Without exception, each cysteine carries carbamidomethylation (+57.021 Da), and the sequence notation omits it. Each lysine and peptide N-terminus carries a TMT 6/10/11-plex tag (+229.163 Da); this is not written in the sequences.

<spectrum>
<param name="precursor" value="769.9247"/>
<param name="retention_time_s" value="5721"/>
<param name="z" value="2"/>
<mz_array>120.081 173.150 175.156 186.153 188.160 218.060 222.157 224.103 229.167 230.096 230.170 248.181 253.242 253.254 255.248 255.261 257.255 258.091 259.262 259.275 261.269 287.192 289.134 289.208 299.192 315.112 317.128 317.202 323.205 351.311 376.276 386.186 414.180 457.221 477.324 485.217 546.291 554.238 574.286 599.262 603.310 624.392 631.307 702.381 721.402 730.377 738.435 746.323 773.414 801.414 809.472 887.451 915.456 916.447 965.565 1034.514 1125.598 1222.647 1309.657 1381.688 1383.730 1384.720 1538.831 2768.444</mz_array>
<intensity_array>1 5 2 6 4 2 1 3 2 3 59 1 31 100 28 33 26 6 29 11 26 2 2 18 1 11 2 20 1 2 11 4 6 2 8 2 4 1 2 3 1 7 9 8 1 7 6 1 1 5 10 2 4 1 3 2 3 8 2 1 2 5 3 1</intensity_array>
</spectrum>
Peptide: SPCGVANFTK
Reliability: very strong, 99%
Could also be: none
Elemental formula: C62[13C]8H113N15[15N]2O19S; Monoisotopic mass: 1537.8328 Da; Intensity explained: 39%; Bonds covered: 9 of 9; Protein's organism: Mytilus galloprovincialis; Residues the ladder does not order: none
Annotation: {"y(1)": 376.276, "y(2)": 477.324, "y(3)": 624.392, "y(4)": 738.435, "y(5)": 809.472, "y(7)": 965.565, "y(8)": 1125.598, "y(9)": 1222.647, "b(1)": 317.202, "b(3)": 574.286, "b(4)": 631.307, "b(5)": 730.377, "b(6)": 801.414, "b(7)": 915.456, "y(4)-NH3": 721.402, "y(9)-NH3++": 603.310, "a(1)": 289.208, "a(3)": 546.291, "a(5)": 702.381, "a(6)": 773.414, "int PCG": 315.112, "int CGV": 317.128, "int PCGV": 414.180, "int PCGVA": 485.217, "int PCGVAN": 599.262, "F immonium": 120.081, "intact tag": 230.170}

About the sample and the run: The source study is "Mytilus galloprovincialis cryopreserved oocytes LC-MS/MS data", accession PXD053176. Derived from Mytilus galloprovincialis. Experimental condition: material: oocytes; multiplexed conditions: seawater control, DMSO 1.5 M, ethylene glycol 1.5 M, each cryoprotectant with flash freezing or monitored slow freezing; fraction: 6. The digestion used trypsin. Instrument used: LTQ Orbitrap Elite.